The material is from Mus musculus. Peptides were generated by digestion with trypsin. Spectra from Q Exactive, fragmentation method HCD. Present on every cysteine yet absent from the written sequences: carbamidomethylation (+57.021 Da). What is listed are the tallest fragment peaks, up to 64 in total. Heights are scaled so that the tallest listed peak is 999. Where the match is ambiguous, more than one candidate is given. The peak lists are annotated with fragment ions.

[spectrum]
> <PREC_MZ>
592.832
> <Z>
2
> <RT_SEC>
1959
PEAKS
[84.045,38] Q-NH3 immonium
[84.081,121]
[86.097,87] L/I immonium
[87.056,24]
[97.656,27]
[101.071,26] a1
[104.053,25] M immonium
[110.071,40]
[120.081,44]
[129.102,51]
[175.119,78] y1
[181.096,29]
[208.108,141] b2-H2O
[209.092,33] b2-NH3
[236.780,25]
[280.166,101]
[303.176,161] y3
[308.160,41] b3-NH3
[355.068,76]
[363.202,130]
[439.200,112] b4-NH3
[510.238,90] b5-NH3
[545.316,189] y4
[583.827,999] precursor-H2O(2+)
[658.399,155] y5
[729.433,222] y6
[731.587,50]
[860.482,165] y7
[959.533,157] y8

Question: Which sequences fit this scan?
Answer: QPVMAIK[GG]GAR (99%)

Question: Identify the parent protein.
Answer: Replication protein A 70 kDa DNA-binding subunit (Rpa1, Q8VEE4), residues 382 to 391.

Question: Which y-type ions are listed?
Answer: y1, y3, y4, y5, y6, y7 and y8.

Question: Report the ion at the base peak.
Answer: Identity of m/z 583.827: precursor-H2O(2+) - the whole peptide after loss of water.

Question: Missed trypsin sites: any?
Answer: No.